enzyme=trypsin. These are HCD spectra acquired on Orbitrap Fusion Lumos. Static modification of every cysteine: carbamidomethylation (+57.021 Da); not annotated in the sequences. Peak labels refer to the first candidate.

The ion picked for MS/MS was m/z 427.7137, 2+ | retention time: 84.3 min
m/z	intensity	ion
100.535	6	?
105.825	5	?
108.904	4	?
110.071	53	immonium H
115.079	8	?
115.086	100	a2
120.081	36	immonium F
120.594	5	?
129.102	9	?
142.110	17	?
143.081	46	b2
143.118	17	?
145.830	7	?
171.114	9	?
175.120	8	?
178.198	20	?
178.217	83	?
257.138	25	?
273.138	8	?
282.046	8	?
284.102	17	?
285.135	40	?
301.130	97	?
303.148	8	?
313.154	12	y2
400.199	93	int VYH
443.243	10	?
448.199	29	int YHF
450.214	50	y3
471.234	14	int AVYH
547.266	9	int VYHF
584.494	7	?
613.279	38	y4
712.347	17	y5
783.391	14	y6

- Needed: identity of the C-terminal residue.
  F, that is, phenylalanine.

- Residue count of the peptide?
  The peptide has 7 residues.

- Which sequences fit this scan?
  1) AAVYHFF, probability 99%

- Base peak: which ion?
  m/z 115.086 is assigned as a2, that is, the first 2 residues (AA), charge 1+, minus CO.

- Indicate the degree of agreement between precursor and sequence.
  From the calculated m/z, 427.7134, an error of +0.7 ppm follows.